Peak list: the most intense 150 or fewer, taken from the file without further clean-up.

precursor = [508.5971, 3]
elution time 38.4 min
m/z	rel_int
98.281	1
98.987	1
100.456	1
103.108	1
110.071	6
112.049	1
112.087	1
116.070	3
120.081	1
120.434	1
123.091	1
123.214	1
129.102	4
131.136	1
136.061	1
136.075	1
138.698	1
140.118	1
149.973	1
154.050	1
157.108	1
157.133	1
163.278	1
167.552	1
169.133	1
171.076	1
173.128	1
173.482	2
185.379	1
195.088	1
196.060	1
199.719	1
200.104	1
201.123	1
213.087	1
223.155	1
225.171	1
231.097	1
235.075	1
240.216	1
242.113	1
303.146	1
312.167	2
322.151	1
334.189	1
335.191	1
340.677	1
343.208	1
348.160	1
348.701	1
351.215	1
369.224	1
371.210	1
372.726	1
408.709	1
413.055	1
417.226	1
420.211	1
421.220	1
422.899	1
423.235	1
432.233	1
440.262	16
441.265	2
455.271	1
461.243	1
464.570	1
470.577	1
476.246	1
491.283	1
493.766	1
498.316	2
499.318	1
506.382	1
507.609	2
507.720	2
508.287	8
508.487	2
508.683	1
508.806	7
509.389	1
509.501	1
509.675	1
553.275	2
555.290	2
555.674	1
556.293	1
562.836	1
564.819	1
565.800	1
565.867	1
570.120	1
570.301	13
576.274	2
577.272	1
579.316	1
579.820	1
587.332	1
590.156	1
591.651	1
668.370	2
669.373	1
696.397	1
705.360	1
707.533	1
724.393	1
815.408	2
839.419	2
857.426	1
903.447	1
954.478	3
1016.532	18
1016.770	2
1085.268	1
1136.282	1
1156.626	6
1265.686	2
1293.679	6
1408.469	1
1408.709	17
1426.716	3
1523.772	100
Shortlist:
1. RLGQDPYRLGHDP 90%
Formula: C66H102N22O20
Intensity explained: 58%
Bonds covered: 7 of 12
Residues the ladder does not order: R1-Q4, Y7-R8, L9-G10
Marked peaks:
110.071  H immonium
112.087  R-NH3 immonium
116.070  y1
136.075  Y immonium
213.087  y2-H2O
231.097  y2
417.226  int. PYR
420.211  y7-H2O(2+)
455.271  b4
493.766  b8(2+)
553.275  b5-NH3
570.301  b5
587.332  int. PYRLG
724.393  int. PYRLGH
839.419  y7-H2O
857.426  y7
954.478  y8
1156.626  b10
1265.686  a11
1293.679  b11
1408.709  b12
1523.772  p

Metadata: The sample comes from Homo sapiens. Recorded for this sample: run type: fraction series; strain: SK-N-MC expressing HLA-A*02:01; material: cells; health: Ewing sarcoma; treatment: untreated; extract: HLA class I peptides (bb7.2 immunoprecipitation); fraction: 6. Keep in mind that nobody digested this sample with a protease before measuring it. Tandem mass spectra were obtained on Orbitrap Fusion.